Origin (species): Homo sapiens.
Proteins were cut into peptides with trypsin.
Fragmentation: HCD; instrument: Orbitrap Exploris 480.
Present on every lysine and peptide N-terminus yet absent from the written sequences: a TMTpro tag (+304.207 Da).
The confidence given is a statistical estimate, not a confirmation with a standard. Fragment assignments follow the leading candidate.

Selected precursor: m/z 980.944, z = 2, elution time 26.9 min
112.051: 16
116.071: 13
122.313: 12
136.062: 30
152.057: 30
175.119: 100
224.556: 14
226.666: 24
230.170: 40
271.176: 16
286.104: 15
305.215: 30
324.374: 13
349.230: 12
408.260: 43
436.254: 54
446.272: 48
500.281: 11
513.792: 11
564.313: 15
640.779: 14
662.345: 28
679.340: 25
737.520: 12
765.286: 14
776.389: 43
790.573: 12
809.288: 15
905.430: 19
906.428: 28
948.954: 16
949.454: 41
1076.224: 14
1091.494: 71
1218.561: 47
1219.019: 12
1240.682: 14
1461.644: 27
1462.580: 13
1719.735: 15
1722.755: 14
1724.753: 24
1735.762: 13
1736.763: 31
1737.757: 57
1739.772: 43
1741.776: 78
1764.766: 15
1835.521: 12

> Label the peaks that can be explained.
175.119 y_1 +R; 446.272 y_4 +SAL; 662.345 y_6 +SE; 776.389 y_7 +N; 905.430 y_8 +E; 436.254 b_1 +M; 564.313 b_2 +Q; 679.340 b_3 +D; 271.176 y_2-NH3; 1218.561 y_11-CH4SO; 1461.644 y_13-CH4SO; 408.260 a_1; 948.954 precursor-CH4SO++; 305.215 whole tag

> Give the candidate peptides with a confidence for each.
  MQDTM(+15.99)EENSESALR	99%

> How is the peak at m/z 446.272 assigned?
The peak at m/z 446.272 belongs to y_4, i.e. the last 4 residues (SALR), charge 1+.

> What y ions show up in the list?
y1, y4, y6, y7 and y8.

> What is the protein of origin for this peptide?
Tyrosine-protein phosphatase non-receptor type 2 (PTPN2, P17706), residues 337 to 350.

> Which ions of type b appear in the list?
b1, b2 and b3.